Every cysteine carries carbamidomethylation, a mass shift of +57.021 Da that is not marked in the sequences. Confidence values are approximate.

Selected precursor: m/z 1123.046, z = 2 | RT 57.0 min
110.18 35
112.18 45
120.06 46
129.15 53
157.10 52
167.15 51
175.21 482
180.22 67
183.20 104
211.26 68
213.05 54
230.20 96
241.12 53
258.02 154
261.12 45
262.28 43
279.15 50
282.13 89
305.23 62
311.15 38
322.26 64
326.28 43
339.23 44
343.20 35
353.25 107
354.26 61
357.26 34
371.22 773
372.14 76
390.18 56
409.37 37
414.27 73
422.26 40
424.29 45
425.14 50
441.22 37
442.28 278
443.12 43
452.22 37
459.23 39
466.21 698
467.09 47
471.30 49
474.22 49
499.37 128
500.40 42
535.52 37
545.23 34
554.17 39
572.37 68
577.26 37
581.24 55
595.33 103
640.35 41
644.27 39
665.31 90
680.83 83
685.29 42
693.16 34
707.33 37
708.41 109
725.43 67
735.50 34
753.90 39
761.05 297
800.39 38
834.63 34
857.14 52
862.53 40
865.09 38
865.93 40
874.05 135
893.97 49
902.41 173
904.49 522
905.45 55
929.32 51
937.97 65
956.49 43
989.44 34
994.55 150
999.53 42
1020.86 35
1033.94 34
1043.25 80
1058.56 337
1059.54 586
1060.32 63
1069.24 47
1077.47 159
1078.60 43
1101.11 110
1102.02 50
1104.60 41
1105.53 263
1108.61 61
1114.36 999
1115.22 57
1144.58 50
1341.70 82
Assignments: 175.21 y1+, 322.26 y2+, 409.37 y3+, 466.21 y4+, 595.33 y5+, 708.41 y6+, 904.49 y8+, 680.83 y12++, 761.05 y13++, 874.05 y15++, 902.41 y16++, 937.97 y17++, 994.55 y18++, 258.02 b2+, 371.22 b3+, 442.28 b4+, 499.37 b5+, 725.43 b7+, 956.49 b9+, 1341.70 b12+, 157.10 y1-H2O+, 305.23 y2-NH3+, 353.25 b3-H2O+, 424.29 b4-H2O+, 707.33 b7-H2O+, 230.20 a2+, 343.20 a3+, 414.27 a4+, 471.30 a5+, 1114.36 p-H2O++, 120.06 imm F, 372.14 b3+ iso1, 443.12 b4+ iso1, 467.09 y4+ iso1, 500.40 b5+ iso1, 905.45 y8+ iso1
ID: CPIAGPECAQTRPVLEGSFR (possible); alternatively CPLAGPECAQTRPVLEGSFR (possible)
These differ only by I and L, which have the same mass.

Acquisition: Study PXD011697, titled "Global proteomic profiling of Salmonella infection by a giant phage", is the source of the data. The origin of the sample is Salmonella phage SPN3US. Recorded for this sample: material: cells; medium: M9CA medium with glucose. Protein cleavage by trypsin. Instrument for these spectra: Orbitrap Fusion Lumos. Low-resolution MS/MS; allow 0.5 m/z on fragment masses.